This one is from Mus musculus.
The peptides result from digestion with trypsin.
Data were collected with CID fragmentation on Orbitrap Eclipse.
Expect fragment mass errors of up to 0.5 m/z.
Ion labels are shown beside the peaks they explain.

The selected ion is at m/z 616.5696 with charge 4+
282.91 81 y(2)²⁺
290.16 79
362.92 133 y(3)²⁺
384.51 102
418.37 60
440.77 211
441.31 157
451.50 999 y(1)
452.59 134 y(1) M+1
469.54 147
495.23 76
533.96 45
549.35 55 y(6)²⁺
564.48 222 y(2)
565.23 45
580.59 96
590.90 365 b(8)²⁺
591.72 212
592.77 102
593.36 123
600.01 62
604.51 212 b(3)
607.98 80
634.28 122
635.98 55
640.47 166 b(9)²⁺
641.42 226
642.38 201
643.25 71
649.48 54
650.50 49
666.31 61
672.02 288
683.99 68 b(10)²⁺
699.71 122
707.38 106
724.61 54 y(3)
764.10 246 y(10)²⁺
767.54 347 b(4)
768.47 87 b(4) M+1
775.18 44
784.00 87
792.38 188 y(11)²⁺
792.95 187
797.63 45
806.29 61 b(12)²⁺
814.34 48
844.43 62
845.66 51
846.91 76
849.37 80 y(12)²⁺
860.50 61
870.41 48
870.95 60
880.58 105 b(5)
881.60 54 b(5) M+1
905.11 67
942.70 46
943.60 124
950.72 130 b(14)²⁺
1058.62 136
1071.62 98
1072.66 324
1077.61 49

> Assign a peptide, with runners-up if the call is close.
[+304.2071]-EVAYLGNEVSDEEC[+57.0215]LK[+304.2071]
ID confidence: 0.99